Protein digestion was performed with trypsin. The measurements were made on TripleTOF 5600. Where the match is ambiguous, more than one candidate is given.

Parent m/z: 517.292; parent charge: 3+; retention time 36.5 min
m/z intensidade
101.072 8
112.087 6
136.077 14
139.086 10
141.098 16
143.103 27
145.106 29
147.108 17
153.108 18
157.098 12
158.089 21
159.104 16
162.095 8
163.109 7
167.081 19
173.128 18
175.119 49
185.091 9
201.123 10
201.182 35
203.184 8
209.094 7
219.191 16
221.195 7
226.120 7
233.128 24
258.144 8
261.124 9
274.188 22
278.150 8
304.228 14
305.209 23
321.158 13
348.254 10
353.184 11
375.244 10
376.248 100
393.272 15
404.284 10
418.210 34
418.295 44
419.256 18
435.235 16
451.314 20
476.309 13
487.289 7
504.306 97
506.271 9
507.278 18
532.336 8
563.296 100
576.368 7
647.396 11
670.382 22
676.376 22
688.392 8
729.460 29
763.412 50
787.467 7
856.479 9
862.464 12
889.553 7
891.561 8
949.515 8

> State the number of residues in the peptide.
It has 12 residues.

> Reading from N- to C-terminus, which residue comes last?
R, that is, arginine.

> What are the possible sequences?
(+304.21)-AQPSVSLGAPYR
Posterior probability: 99%
Also possible: none in contention

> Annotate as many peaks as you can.
101.072  imm Q
112.087  imm R-NH3
136.077  imm Y
157.098  int PS-CO
167.081  int PS-H2O
173.128  int SL-CO
175.119  y1
185.091  int PS
201.123  int SL
226.120  int QP
233.128  int PY-CO
258.144  int SLG
261.124  int PY
321.158  y2-NH3
348.254  a1
376.248  b1
418.210  y3-NH3
435.235  y3
476.309  a2
487.289  b2-NH3
504.306  b2
506.271  y4
563.296  y5
670.382  b4-H2O
676.376  y6
688.392  b4
763.412  y7
787.467  b5
856.479  b6-H2O
862.464  y8
949.515  y9

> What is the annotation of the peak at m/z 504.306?
The signal at m/z 504.306 corresponds to b2, namely the first 2 residues (AQ), charge 1+.

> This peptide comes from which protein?
RNA-binding protein 14 (RBM14, Q96PK6), residues 275 to 286.